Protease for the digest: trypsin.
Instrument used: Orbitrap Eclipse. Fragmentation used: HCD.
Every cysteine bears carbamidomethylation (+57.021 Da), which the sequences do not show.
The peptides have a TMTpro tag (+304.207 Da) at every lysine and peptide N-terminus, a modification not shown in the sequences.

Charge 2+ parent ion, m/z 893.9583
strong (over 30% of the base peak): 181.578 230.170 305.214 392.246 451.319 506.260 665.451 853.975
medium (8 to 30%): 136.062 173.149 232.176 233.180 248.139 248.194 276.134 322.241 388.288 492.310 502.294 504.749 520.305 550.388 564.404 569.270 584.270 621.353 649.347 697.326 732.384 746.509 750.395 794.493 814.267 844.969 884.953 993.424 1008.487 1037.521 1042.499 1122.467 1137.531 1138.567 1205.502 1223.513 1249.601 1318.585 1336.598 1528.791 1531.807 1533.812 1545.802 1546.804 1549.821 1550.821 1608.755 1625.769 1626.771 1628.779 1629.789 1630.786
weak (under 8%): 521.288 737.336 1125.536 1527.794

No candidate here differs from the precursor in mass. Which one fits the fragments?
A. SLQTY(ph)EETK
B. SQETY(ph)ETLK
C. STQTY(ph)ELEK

Option B. Matched b and y ions: 3 for A, 14 for B and 4 for C.

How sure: 0.99
Annotation: cleaved tag (305.214); b1 (392.246); y1 (451.319); a2 (492.310); b2-H2O (502.294); b2 (520.305); y2 (564.404); a3 (621.353); b3 (649.347); y3 (665.451); b4-H2O (732.384); b4 (750.395); y4 (794.493); p-H3PO4^2 (844.969); p-H2O^2 (884.953); b5 (993.424); y5 (1037.521); b6 (1122.467); y6 (1138.567); b7-H2O (1205.502); b7 (1223.513); y7-H2O (1249.601); b8-H2O (1318.585); b8 (1336.598)